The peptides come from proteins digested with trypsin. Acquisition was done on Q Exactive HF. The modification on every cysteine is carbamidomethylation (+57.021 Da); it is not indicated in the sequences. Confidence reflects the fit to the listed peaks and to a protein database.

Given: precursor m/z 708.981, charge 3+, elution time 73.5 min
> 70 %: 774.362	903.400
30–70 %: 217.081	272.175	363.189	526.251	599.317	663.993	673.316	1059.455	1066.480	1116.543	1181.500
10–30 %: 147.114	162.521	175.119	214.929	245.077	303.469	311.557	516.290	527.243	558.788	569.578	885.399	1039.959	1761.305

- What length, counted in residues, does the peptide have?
  Residues: 17.

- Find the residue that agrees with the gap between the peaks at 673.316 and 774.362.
  That is a gap of 101.046, so it matches threonine (T) (residue mass 101.048).

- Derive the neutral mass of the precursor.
  Applying (m/z − 1.00728) × 3 yields 2123.921 Da.

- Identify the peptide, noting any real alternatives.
  1. NKNELTDEDYETFYSEK	99%

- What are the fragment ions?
  * 147.114 = y1
* 363.189 = y3
* 526.251 = y4
* 673.316 = y5
* 774.362 = y6
* 903.400 = y7
* 1066.480 = y8
* 1181.500 = y9
* 599.317 = b5
* 1059.455 = b9
* 885.399 = y7-H2O
* 217.081 = int. TD
* 245.077 = int. DE

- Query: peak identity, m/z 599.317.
  At m/z 599.317: b5, corresponding to the first 5 residues (NKNEL), charge 1+.

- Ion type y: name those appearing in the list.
  y1, y3, y4, y5, y6, y7, y8 and y9.